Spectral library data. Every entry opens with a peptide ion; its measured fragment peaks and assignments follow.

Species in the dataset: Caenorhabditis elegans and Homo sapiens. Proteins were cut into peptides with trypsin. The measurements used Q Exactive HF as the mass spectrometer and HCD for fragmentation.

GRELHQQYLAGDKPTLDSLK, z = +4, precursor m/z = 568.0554
```
[425.220,100] [b7^2]
[857.396,86]
[1041.448,77]
[506.752,73] [b8^2]
[361.190,67] [b6^2]
[773.445,66] [y7]
[593.315,65] [b5]
[728.373,61]
[169.133,56]
[462.748,53]
[279.108,49]
[499.301,47]
[492.756,46]
[197.129,45]
[175.120,39]
[986.441,36]
[226.119,33]
[642.325,30]
[251.113,30]
[387.224,29] [y7^2]
[283.165,28]
[660.366,28]
[721.372,27] [b6]
[924.486,26]
[185.165,25]
[347.229,25] [y3]
[200.140,24]
[600.299,24]
[842.397,23]
[199.108,23]
[201.123,23]
[411.223,22]
[786.366,22]
[427.218,21] [int(PTLD)]
[676.385,21] [y6]
[563.298,20] [b9^2]
[589.332,19]
[575.341,19] [y5]
[297.162,19] [b5^2]
[369.703,18]
[498.237,18] [b8-NH3^2]
[627.326,17] [b11^2]
[305.674,16]
[713.363,16]
[173.129,16]
[199.181,16]
[684.838,16] [b12^2]
[911.430,16]
[484.245,15]
[906.417,15]
[496.244,14]
[1024.422,14]
[599.327,14]
[216.098,14]
[187.108,13]
[215.139,13]
[157.134,13]
[462.255,13] [y4]
[998.425,13]
[158.093,13]
[260.195,13] [y2]
[457.250,13]
[249.161,13]
[183.113,13]
[357.180,13] [int(LAGD)]
[849.429,13] [b7]
[262.082,13]
[559.253,12]
[229.117,12]
[302.709,12]
[372.188,12] [int(AGDK)]
[929.432,12]
[171.114,12]
[711.373,12]
[550.293,12]
[807.325,11]
[549.303,11]
[683.271,11]
[968.436,11]
[264.134,11]
[350.145,11]
[228.134,11]
[262.153,11]
[939.449,11]
[456.257,11] [b4]
[827.431,10]
[181.097,10]
[563.793,10] [p-NH3^4]
[266.124,10]
[417.202,10]
[234.088,10]
[416.707,10] [b7-NH3^2]
[343.170,9] [b3]
[565.321,9] [a5]
[621.243,9]
[248.161,9]
[244.132,9]
[329.187,9]
[1042.465,9]
[209.092,9]
```
ID confidence: 0.99

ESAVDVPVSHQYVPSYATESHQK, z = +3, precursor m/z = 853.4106
```
[1147.542,100] [y10]
[811.405,42]
[979.481,41] [y17^2]
[288.118,35] [b3]
[1063.485,33]
[484.204,31] [b5-H2O]
[712.344,31] [int(PVSHQY)]
[270.108,27] [b3-H2O]
[574.273,25] [y10^2]
[1134.536,24]
[582.250,24]
[341.184,22]
[1163.490,20]
[521.258,20]
[199.071,19] [b2-H2O]
[1064.475,19]
[1246.586,19] [y11]
[831.713,18]
[729.350,18] [y6]
[992.444,17]
[549.279,17] [int(PVSHQ)]
[286.140,17] [int(AVD)]
[499.263,17] [y4]
[455.189,17] [int(TESH)]
[546.732,16]
[800.387,16] [y7]
[369.177,16] [b4-H2O]
[1050.480,16] [y9]
[244.092,16]
[226.082,15]
[412.229,15] [y3]
[1086.512,15] [y19^2]
[354.141,15] [int(ESH)]
[217.081,15] [b2]
[634.341,15]
[1135.503,14]
[1025.500,14]
[761.307,14]
[502.215,14] [b5]
[820.899,14]
[1409.651,14] [y12]
[341.145,14]
[864.388,13]
[797.398,13] [b8]
[464.228,13]
[372.151,13]
[234.145,13]
[357.177,12]
[655.773,12]
[420.207,12]
[230.114,12]
[187.108,12]
[1021.427,11]
[1411.688,11] [b13]
[1092.454,11]
[224.103,11]
[242.114,11]
[696.326,11] [y12-H2O^2]
[1537.701,10] [y13]
[589.284,10]
[960.471,10]
[650.290,10]
[185.092,10]
[302.728,10]
[1129.516,9] [y10-H2O]
[197.129,9]
[1001.437,9]
[189.088,9] [a2]
[266.124,9]
[225.098,9]
[421.220,9] [int(PVSH)]
[749.362,9]
[1029.006,8] [y18^2]
[420.151,8]
[243.109,8]
[181.060,8]
[1310.536,8]
[437.179,8]
[743.291,8]
[615.284,8] [y11-NH3^2]
[258.146,8] [y2-NH3]
[763.377,8]
[410.168,8]
[795.380,8]
[926.435,8]
[1006.426,8]
[838.395,8]
[963.455,8] [y8]
[201.123,8]
[284.160,8] [int(PVS)]
[684.341,8]
[1233.571,7]
[714.349,7]
[648.343,7]
[628.309,7] [y5]
[1336.624,7]
[910.464,7]
[1393.678,7] [b13-H2O]
[1312.625,7] [b12]
[1011.496,7]
```
ID confidence: 0.99

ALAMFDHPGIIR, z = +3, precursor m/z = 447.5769
```
[159.113,100]
[157.134,85] [a2]
[120.081,83] [Imm-F]
[555.362,71] [y5]
[110.072,51] [Imm-H]
[175.119,47] [y1]
[147.113,40]
[185.128,38] [b2]
[361.027,33]
[187.108,31]
[129.103,29]
[127.087,26]
[136.076,26]
[707.356,25]
[130.086,24]
[101.071,22]
[175.091,22]
[692.422,21] [y6]
[159.092,19]
[104.054,17] [Imm-M]
[689.339,17]
[346.714,15] [y6^2]
[262.140,14]
[203.085,13]
[560.287,13]
[294.182,12]
[217.098,12]
[543.285,12] [y9^2]
[187.144,12]
[159.076,11]
[129.066,11]
[477.761,11] [y8^2]
[807.446,11] [y7]
[359.029,10]
[651.363,10]
[706.354,10]
[201.124,10]
[173.129,10]
[132.081,9]
[559.287,9]
[369.224,9]
[149.023,9]
[130.065,9]
[102.055,9]
[199.181,8]
[217.136,8]
[170.060,8]
[320.124,8]
[954.509,8] [y8]
[253.094,8]
[578.801,7] [y10^2]
[337.708,7]
[251.122,7]
[437.144,7]
[458.308,7] [y4]
[260.197,7]
[156.077,7]
[185.165,6]
[185.071,6]
[187.071,6]
[404.229,6] [y7^2]
[167.056,6]
[417.248,6]
[409.215,6]
[158.093,6] [y1-NH3]
[197.129,6]
[268.165,6] [int(PGI)]
[215.139,6]
[797.341,6]
[225.097,6]
[399.170,5]
[542.274,5]
[645.358,5]
[522.294,5]
[400.162,5] [int(FDH)]
[183.149,5]
[555.274,5]
[239.082,5]
[403.232,5]
[606.322,5]
[183.112,5]
[114.092,5]
[682.352,5]
[436.168,5]
[265.096,5]
[227.176,5]
[538.336,4] [y5-NH3]
[550.335,4]
[120.091,4]
[227.102,4]
[177.103,4]
[169.134,4]
[574.247,4]
[171.113,4]
[302.730,4]
[233.165,4]
[213.160,4]
[199.108,4]
[143.118,4]
[211.144,4]
```
ID confidence: 0.99